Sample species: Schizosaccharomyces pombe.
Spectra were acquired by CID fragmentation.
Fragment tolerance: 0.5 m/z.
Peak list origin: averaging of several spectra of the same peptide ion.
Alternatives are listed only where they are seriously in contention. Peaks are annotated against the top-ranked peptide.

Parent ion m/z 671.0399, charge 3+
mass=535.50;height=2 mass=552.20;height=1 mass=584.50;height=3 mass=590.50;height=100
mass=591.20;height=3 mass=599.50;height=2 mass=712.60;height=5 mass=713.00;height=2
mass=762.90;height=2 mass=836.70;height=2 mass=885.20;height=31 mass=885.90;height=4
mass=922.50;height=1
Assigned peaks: 590.50 y14(3+) or y9-H2O(2+) | 762.90 y12(2+) | 836.70 y13(2+) | 885.20 y14(2+)
Match: EIPFTLIQFPIWEHLK
How sure: probable, 90%
Matched intensity: 86%
Bonds covered: 3 of 15
Species: Schizosaccharomyces pombe
Order taken from the database: E1-I2, T5-K16